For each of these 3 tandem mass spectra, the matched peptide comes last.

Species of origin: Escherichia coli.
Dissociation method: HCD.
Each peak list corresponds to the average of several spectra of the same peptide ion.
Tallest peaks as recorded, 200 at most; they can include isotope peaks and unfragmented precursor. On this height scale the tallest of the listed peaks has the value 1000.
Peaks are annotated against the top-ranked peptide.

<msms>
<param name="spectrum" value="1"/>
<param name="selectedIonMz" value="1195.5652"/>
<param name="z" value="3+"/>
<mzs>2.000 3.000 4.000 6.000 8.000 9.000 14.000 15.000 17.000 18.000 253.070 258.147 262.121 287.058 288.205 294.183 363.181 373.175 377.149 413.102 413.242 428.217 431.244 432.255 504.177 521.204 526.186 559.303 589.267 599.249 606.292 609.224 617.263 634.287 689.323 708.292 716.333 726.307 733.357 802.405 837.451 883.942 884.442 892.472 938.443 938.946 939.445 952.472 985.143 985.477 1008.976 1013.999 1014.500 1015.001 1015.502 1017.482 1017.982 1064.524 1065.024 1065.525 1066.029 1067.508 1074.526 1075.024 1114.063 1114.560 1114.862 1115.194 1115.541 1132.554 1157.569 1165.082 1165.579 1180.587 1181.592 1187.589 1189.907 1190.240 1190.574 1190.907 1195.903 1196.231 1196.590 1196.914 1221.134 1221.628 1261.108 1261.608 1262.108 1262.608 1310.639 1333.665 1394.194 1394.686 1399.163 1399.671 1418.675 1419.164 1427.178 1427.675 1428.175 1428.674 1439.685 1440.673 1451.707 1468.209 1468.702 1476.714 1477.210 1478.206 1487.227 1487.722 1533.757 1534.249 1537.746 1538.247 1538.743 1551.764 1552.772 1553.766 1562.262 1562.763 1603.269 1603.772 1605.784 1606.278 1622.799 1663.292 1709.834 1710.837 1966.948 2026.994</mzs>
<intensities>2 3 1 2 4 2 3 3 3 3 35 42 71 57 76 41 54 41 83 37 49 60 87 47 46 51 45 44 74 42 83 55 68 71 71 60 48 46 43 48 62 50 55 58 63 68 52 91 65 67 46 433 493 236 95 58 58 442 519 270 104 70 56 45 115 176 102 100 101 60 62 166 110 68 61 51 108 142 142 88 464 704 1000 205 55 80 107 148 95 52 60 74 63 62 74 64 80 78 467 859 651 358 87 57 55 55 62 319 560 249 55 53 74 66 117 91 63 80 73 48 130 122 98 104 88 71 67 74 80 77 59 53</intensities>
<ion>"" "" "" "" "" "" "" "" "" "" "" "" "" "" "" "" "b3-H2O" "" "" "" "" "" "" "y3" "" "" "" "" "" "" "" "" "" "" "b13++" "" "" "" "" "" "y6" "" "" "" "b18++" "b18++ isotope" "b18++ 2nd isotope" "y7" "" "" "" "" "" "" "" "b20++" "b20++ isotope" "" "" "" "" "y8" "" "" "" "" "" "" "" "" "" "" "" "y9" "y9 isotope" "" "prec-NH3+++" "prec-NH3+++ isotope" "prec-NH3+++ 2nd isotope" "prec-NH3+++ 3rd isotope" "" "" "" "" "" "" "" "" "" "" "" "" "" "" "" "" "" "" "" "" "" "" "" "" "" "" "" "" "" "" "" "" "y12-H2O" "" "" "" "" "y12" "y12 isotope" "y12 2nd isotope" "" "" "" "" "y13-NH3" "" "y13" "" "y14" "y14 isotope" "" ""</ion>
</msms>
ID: DKHMTADAAAHEVIEGQASALEELDDEYLKER - probable, 90%
Calculated monoisotopic mass: 3583.6737 Da
Share of listed intensity explained: 12%
Bonds covered: 9 of 31

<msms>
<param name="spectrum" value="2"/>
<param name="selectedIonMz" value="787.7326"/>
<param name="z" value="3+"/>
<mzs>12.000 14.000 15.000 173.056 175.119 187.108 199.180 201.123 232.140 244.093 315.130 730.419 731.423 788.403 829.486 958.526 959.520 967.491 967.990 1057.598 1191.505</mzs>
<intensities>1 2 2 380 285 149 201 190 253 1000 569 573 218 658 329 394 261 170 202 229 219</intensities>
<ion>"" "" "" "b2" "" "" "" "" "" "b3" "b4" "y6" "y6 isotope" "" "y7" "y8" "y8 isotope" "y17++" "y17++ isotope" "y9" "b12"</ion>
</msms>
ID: DGAALGYSHGFN(+0.98)IVEVGEQIRK - probable, 90%
Calculated monoisotopic mass: 2360.1761 Da
Share of listed intensity explained: 72%
Bonds covered: 9 of 21

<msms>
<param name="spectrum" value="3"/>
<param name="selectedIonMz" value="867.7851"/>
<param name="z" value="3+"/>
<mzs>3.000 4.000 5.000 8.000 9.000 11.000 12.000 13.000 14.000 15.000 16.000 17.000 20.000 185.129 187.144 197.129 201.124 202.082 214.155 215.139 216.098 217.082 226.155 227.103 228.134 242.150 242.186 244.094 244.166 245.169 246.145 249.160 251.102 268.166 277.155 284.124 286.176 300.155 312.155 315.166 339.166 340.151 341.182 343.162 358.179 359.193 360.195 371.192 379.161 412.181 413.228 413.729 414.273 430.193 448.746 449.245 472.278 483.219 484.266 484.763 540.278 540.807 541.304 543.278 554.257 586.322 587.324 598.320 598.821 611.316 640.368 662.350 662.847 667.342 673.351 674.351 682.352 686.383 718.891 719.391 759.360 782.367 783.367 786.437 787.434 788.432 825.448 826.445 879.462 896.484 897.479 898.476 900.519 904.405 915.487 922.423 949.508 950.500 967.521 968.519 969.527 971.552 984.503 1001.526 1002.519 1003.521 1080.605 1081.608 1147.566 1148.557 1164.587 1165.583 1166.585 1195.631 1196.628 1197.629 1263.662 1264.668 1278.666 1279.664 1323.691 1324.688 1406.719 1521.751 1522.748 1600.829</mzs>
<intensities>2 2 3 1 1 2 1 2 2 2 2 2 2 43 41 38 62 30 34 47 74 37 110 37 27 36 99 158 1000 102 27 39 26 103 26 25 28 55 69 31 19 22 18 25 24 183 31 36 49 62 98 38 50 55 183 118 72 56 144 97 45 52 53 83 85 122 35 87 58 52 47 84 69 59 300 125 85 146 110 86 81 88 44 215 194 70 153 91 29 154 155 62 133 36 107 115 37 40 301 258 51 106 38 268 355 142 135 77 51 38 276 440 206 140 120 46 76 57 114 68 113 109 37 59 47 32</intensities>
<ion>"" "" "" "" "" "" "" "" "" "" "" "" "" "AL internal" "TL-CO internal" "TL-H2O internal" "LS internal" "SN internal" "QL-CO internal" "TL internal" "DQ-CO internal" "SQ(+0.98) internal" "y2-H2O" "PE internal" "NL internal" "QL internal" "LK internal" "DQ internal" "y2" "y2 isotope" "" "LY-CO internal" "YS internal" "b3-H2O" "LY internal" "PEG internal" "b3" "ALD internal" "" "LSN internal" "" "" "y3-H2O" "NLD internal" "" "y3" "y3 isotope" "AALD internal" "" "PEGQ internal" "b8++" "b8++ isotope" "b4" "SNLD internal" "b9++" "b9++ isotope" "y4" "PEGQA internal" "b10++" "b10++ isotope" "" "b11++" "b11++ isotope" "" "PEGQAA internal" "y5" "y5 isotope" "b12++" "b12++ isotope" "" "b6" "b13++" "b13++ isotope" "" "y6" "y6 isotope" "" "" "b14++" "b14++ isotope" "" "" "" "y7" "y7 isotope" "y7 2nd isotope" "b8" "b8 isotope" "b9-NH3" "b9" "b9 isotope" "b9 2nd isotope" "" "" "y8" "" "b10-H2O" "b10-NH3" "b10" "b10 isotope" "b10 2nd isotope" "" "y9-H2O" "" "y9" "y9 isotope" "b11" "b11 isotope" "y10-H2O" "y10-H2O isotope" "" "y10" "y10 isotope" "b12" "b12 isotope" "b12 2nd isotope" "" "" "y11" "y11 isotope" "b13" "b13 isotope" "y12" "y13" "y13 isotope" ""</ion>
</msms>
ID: ATLKPEGQAALDQLYSQ(+0.98)LSNLDPK - confident, 99%
Calculated monoisotopic mass: 2600.3334 Da
Share of listed intensity explained: 82%
Bonds covered: 18 of 23